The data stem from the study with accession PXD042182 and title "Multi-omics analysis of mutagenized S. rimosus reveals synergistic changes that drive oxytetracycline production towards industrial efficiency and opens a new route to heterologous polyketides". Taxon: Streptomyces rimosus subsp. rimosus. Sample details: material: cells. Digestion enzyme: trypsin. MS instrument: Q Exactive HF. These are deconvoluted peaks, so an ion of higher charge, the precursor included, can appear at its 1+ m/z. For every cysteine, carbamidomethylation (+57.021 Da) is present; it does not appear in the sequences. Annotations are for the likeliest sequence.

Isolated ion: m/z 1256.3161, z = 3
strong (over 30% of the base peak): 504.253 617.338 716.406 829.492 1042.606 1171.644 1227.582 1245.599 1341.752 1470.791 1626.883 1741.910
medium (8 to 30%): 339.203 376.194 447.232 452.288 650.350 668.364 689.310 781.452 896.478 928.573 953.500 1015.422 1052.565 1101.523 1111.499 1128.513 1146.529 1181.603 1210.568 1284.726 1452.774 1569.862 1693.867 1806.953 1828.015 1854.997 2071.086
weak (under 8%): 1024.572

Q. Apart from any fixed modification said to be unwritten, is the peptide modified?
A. No, none.

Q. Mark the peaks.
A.
* 376.194 = y3 +SNR
* 447.232 = y4 +A
* 504.253 = y5 +G
* 617.338 = y6 +I
* 716.406 = y7 +V
* 829.492 = y8 +I
* 1042.606 = y10 +NV
* 1171.644 = y11 +E
* 1284.726 = y12 +L
* 1341.752 = y13 +G
* 1470.791 = y14 +E
* 1569.862 = y15 +V
* 1626.883 = y16 +G
* 1741.910 = y17 +D
* 1854.997 = y18 +I
* 2071.086 = y20 +SE
* 689.310 = b8
* 1146.529 = b12
* 1245.599 = b13 +V
* 1452.774 = y14-H2O
* 1128.513 = b12-H2O
* 1227.582 = b13-H2O
* 339.203 = internal PQL
* 452.288 = internal PQLL
* 668.364 = internal PQLLSE

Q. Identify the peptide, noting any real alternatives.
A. GSGVSSDVENTIVPQLLSEIDGVEGLENVIVIGASNR
Certainty: almost certain, 99%
Close rivals: none

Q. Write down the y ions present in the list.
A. y3, y4, y5, y6, y7, y8, y10, y11, y12, y13, y14, y15, y16, y17, y18 and y20.

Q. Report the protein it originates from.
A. AAA ATPase forming ring-shaped complexes (arc, A0ABY3ZAC1), residues 359 to 395.

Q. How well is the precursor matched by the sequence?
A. Against the calculated m/z of 1256.3164, the error is -0.2 ppm.

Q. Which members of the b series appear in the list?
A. b8, b12 and b13.